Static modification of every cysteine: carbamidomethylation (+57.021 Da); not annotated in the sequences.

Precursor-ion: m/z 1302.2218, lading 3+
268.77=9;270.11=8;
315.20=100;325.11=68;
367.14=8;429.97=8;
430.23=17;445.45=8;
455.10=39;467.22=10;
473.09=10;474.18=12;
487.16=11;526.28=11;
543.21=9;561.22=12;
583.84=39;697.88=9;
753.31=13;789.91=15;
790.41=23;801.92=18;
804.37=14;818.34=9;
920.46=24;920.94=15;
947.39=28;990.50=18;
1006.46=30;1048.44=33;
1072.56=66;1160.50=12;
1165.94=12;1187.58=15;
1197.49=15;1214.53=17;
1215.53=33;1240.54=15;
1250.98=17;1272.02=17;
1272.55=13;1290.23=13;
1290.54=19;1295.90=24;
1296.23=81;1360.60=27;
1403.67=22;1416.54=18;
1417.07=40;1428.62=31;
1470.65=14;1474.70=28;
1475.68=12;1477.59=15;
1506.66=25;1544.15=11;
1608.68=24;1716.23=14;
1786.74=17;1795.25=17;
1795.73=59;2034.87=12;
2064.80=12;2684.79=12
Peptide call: DASEASKEETPSEN[Deamidated]GMNN[Deamidated]GDHEVASEDGPSSVSKDPAK (confidence 45%); or DASEASKEETPSENGMN[Deamidated]N[Deamidated]GDHEVASEDGPSSVSKDPAK (confidence 35%)
The fragments leave the site open.
Neutral mass: 3903.644 Da
Marked peaks (best match): 270.11 [internal DGP]; 315.20 [y3]; 430.23 [y4]; 474.18 [b5]; 543.21 [b6-H2O]; 561.22 [b6]; 818.34 [b8]; 947.39 [b9]; 1006.46 [y20^2]; 1048.44 [b10]; 1072.56 [y11]; 1187.58 [y12]; 1214.53 [b12-H2O]; 1272.55 [y25^2]; 1296.23 [prec-H2O^3]; 1403.67 [y14]; 1474.70 [y15]; 1544.15 [y30^2]; 1608.68 [y31^2]; 1716.23 [y33^2]; 1786.74 [b35-H2O^2]; 1795.73 [b35^2]

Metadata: Digest: trypsin. These spectra were measured on Q Exactive.